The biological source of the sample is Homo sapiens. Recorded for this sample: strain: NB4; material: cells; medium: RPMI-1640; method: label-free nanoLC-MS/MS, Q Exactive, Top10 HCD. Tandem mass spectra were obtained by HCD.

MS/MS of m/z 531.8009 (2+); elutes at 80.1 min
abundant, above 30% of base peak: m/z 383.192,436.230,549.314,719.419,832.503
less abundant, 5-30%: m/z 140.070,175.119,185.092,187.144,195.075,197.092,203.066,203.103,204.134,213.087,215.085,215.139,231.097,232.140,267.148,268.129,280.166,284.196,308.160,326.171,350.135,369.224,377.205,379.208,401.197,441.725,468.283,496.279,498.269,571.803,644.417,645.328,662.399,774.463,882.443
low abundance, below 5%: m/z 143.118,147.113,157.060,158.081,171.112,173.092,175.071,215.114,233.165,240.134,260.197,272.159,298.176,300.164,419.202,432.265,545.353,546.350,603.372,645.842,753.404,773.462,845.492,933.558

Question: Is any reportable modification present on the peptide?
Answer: No, none.

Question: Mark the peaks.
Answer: 143.12 [int(LG-CO)], 171.11 [int(LG)], 175.12 [y1], 187.14 [int(TL-CO)], 203.10 [a2], 213.09 [b2-H2O], 215.11 [y2-NH3], 215.14 [int(TL)], 231.10 [b2], 232.14 [y2], 272.16 [int(TLG)], 284.20 [int(LGL)], 326.17 [b3-H2O], 379.21 [y3], 383.19 [b4-H2O], 419.20 [y4-NH3], 436.23 [y4], 496.28 [b5-H2O], 549.31 [y5], 662.40 [y6], 719.42 [y7], 832.50 [y8], 933.56 [y9]

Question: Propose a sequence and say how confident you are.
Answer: ETLGLIGFGR (confident, 99%)

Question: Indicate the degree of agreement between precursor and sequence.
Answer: Taking 531.8007 as the calculated m/z, the error equals +0.3 ppm.